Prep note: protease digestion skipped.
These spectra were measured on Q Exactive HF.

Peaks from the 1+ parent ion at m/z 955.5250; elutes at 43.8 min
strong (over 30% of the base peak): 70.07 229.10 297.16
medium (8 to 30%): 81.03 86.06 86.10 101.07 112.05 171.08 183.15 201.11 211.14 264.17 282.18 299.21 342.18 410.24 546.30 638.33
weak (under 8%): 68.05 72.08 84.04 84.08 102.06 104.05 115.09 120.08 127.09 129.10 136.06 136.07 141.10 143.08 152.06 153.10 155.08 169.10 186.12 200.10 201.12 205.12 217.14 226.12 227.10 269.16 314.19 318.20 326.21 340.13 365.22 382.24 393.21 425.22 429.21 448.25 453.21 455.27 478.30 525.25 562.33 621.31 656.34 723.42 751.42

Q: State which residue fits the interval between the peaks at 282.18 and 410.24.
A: The gap amounts to 128.06; the matching residue is glutamine (Q) at residue mass 128.06.

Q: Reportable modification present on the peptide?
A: No modification to report.

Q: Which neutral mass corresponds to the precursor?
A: The m/z less the proton mass (1.00728), all multiplied by 1, is 954.518 Da.

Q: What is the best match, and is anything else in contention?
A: LPAQPMISV (confidence 0.99)

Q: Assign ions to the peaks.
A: 70.07 = imm P, 72.08 = imm V, 84.04 = imm Q-NH3, 86.10 = imm L/I, 101.07 = imm Q, 104.05 = imm M, 183.15 = a2, 205.12 = y2, 211.14 = b2, 282.18 = b3, 297.16 = int PAQ, 318.20 = y3, 342.18 = int PMI, 382.24 = a4, 393.21 = b4-NH3, 410.24 = b4, 429.21 = int PMIS, 525.25 = int PAQPM, 546.30 = y5, 621.31 = b6-NH3, 638.33 = b6, 656.34 = y6-H2O, 723.42 = a7, 751.42 = b7

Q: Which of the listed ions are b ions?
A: b2, b3, b4, b6 and b7.

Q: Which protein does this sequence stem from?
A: Kynurenine 3-monooxygenase (KMO, O15229), residues 280 to 288.

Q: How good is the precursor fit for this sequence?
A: Theoretical m/z 955.5281; mass error -3.3 ppm.

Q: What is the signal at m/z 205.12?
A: The signal at m/z 205.12 is annotated y2: the last 2 residues (SV), charge 1+.